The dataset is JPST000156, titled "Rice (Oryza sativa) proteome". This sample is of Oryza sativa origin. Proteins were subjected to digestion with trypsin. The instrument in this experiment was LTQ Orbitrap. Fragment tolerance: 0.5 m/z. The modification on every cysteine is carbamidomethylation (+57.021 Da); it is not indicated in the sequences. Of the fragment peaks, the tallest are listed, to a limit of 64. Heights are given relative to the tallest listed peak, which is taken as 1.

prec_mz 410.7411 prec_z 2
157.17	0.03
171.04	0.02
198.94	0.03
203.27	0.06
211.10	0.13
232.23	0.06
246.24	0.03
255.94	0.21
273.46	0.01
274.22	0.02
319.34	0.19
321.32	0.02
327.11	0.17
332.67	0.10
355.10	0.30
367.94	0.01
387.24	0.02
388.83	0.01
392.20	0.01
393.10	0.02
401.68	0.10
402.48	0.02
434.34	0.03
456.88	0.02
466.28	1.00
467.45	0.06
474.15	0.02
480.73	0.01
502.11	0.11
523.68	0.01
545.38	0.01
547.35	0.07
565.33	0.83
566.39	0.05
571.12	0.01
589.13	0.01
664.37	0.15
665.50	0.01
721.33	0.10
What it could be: {"VGVVFSGR": "99%"}
Molecular formula: C37H61N11O10
Error: +9.0 ppm
Intensity explained: 83%
Neutral mass: 819.468 Da
Order not fixed by the main ion series: G7-R8
What each peak is: 466.28 = y(4); 565.33 = y(5); 355.10 = b(4); 255.94 = b(3); 319.34 = y(3); 664.37 = y(6); 502.11 = b(5); 721.33 = y(7); 401.68 = precursor-H2O++; 332.67 = y(6)++; 547.35 = y(5)-H2O; 232.23 = y(2); 467.45 = y(4) isotope; 566.39 = y(5) isotope; 274.22 = y(5)-H2O++; 665.50 = y(6) isotope